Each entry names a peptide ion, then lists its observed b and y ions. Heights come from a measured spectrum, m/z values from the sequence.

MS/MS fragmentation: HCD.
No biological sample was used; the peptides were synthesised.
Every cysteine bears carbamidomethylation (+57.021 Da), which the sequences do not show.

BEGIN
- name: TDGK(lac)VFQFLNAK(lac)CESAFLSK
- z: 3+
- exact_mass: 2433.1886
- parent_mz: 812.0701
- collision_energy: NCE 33
234.145:100 (y(2)), 995.483:93 (b(8)), 474.219:78 (b(4)), 970.957:77 (b(16)^2+), 781.409:68 (y(7)), 494.297:66 (y(4)),
652.366:61 (y(6)), 347.229:53 (y(3)), 573.288:51 (b(5)), 147.113:42 (y(1)), 848.415:35 (b(7)), 720.356:27 (b(6)),
1293.647:26 (b(11)), 565.334:25 (y(5)), 217.082:23 (b(2)), 1108.567:16 (b(9)), 1222.610:12 (b(10)), 274.103:8 (b(3)),
424.711:7 (b(7)^2+), 360.682:5 (b(6)^2+)
END

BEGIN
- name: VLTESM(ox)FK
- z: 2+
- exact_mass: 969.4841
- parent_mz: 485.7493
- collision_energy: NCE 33
147.113:100 (y(1)), 443.250:28 (b(4)), 528.249:23 (y(4)), 314.207:20 (b(3)), 294.181:13 (y(2)), 213.160:9 (b(2))
END

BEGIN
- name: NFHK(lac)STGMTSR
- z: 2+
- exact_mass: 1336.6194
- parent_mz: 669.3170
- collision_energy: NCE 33
739.340:100 (y(7)), 939.456:91 (y(8)), 538.761:84 (y(9)^2+), 1076.515:35 (y(9)), 399.178:32 (b(3)), 652.308:24 (y(6)),
551.261:13 (y(5)), 599.294:9 (b(4)), 612.296:9 (y(10)^2+), 175.119:9 (y(1)), 363.199:4 (y(3)), 582.261:4 (b(10)^2+),
262.151:4 (y(2)), 262.119:3 (b(2)), 686.326:2 (b(5)), 494.239:2 (y(4)), 470.232:1 (y(8)^2+), 844.395:1 (b(7)),
787.373:1 (b(6)), 488.221:1 (b(8)^2+)
END

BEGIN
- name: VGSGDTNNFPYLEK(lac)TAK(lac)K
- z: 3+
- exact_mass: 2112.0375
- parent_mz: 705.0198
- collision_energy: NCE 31
848.472:100 (y(6)), 1221.672:84 (y(9)), 611.340:83 (y(9)^2+), 519.314:78 (y(4)), 719.430:77 (y(5)), 961.556:73 (y(7)),
745.311:61 (b(8)), 147.113:59 (y(1)), 347.229:54 (y(2)), 892.380:52 (b(9)), 157.097:51 (b(2)), 418.266:45 (y(3)),
1124.620:38 (y(8)), 360.219:27 (y(5)^2+), 1152.496:27 (b(11)), 631.268:23 (b(7)), 244.129:20 (b(3)), 684.874:14 (y(10)^2+),
416.178:10 (b(5)), 989.432:6 (b(10)), 1265.580:5 (b(12)), 562.814:4 (y(8)^2+), 935.465:3 (y(15)^2+), 1596.827:1 (y(12)),
260.160:1 (y(4)^2+)
END

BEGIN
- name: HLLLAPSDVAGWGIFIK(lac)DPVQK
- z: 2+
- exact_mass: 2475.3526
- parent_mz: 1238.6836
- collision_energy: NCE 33
471.293:100 (y(4)), 251.150:97 (b(2)), 548.355:56 (b(5)), 364.234:45 (b(3)), 477.318:30 (b(4)), 275.171:24 (y(2)),
147.113:20 (y(1)), 586.320:18 (y(5)), 1216.694:18 (y(10)), 786.436:18 (y(6)), 1929.012:16 (y(17)), 1260.674:15 (b(12)),
1017.573:13 (b(10)), 847.467:12 (b(8))
END

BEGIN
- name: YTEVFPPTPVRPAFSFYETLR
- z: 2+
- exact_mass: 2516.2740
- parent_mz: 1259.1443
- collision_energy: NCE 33
175.119:100 (y(1)), 394.161:61 (b(3)), 939.499:45 (y(16)^2+), 389.251:33 (y(3)), 1230.615:32 (y(10)), 493.229:27 (b(4)),
265.118:26 (b(2)), 1062.568:23 (y(18)^2+)
END